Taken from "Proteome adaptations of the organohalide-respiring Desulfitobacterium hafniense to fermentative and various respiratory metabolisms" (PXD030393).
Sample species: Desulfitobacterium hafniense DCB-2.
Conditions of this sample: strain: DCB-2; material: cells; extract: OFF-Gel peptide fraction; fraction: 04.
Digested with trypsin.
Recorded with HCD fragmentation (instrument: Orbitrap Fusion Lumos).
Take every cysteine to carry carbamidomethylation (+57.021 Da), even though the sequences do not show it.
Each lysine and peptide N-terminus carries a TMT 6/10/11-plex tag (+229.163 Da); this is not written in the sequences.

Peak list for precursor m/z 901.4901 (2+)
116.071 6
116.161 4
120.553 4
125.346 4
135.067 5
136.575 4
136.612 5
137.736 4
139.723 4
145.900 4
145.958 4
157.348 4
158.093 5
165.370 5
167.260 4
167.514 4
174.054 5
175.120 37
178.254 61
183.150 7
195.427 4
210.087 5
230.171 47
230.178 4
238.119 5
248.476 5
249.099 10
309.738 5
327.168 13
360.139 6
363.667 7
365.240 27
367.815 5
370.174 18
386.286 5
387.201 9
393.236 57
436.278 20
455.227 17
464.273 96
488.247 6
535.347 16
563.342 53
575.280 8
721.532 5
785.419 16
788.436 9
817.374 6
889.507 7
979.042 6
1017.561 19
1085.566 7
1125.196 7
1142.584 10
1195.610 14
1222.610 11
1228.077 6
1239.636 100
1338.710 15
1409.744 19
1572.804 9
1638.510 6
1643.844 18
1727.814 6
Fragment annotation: 175.120 [y1 +R] | 387.201 [y3 +PD] | 488.247 [y4 +T] | 575.280 [y5 +S] | 785.419 [y7 +PL] | 1085.566 [y10 +TAQ] | 1142.584 [y11 +G] | 1239.636 [y12 +P] | 1338.710 [y13 +V] | 1409.744 [y14 +A] | 393.236 [b1 +Y] | 464.273 [b2 +A] | 563.342 [b3 +V] | 889.507 [b7] | 1017.561 [b8 +Q] | 158.093 [y1-NH3] | 370.174 [y3-NH3] | 1222.610 [y12-NH3] | 365.240 [a1] | 436.278 [a2] | 535.347 [a3] | 327.168 [internal PGTA] | 455.227 [internal PGTAQ] | 230.171 [tag ion]
Candidates, best first:
#1 YAVPGTAQPLSTPDR [firm]
Mods: only the fixed ones | Precursor mass error: +4.6 ppm | Explained intensity: 69% | Bonds covered: 11 of 14 | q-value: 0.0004 | Protein's organism: Desulfitobacterium hafniense | Observed mass: 1800.966 Da